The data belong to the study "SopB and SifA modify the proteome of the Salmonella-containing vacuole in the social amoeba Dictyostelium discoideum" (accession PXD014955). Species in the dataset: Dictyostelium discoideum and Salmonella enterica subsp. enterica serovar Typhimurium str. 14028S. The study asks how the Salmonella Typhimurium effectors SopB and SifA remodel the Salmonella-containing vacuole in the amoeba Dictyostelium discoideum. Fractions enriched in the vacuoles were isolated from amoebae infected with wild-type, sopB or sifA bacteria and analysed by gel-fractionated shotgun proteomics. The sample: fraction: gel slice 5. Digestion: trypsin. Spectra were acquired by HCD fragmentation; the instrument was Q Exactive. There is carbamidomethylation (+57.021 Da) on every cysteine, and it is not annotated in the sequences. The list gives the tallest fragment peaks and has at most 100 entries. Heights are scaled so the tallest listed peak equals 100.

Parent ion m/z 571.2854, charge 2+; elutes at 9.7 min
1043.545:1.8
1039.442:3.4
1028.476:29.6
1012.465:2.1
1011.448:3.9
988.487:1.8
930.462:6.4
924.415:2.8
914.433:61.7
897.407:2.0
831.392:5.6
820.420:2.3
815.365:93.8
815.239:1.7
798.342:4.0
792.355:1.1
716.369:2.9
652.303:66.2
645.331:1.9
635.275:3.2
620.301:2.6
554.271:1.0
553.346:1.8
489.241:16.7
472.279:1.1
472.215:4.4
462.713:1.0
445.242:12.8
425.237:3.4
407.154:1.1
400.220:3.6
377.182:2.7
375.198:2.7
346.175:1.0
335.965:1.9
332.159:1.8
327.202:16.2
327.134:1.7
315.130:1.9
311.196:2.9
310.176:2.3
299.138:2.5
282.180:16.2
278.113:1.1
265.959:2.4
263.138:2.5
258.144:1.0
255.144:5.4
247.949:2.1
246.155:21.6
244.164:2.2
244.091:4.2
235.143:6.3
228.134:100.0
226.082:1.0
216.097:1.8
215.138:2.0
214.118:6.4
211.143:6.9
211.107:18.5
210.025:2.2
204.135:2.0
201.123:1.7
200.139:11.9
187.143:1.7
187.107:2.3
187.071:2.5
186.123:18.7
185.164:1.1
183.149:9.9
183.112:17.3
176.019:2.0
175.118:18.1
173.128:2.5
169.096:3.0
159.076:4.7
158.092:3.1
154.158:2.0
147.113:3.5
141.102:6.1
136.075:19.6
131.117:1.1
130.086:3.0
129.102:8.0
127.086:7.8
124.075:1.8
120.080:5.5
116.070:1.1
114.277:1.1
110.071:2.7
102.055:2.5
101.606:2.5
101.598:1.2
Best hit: INVYYNEAR
How sure: 99%
Other contenders: none
Calculated monoisotopic mass: 1140.5564 Da; Intensity explained: 73%; Bond coverage: 8 of 8; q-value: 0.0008; Source protein: Tubulin beta chain (tubB, P32256); Precursor neutral mass: 1140.556 Da; Stretches of unproven order: none
Identified fragments:
| m/z | ion |
|---|---|
| 102.055 | imm. E |
| 136.075 | imm. Y |
| 158.092 | y1-NH3 |
| 175.118 | y1 |
| 186.123 | NV-CO internal |
| 200.139 | a2 |
| 211.107 | b2-NH3 |
| 214.118 | NV internal |
| 216.097 | NE-CO internal |
| 226.082 | NE-H2O internal |
| 228.134 | b2 |
| 235.143 | VY-CO internal |
| 244.091 | NE internal |
| 246.155 | y2 |
| 263.138 | VY internal |
| 278.113 | YN internal |
| 299.138 | YY-CO internal |
| 310.176 | b3-NH3 |
| 315.130 | NEA internal |
| 327.134 | YY internal |
| 327.202 | b3 |
| 375.198 | y3 |
| 377.182 | NVY internal |
| 407.154 | YNE internal |
| 472.215 | y4-NH3 |
| 489.241 | y4 |
| 635.275 | y5-NH3 |
| 652.303 | y5 |
| 798.342 | y6-NH3 |
| 815.365 | y6 |
| 897.407 | y7-NH3 |
| 914.433 | y7 |
| 1011.448 | y8-NH3 |
| 1028.476 | y8 |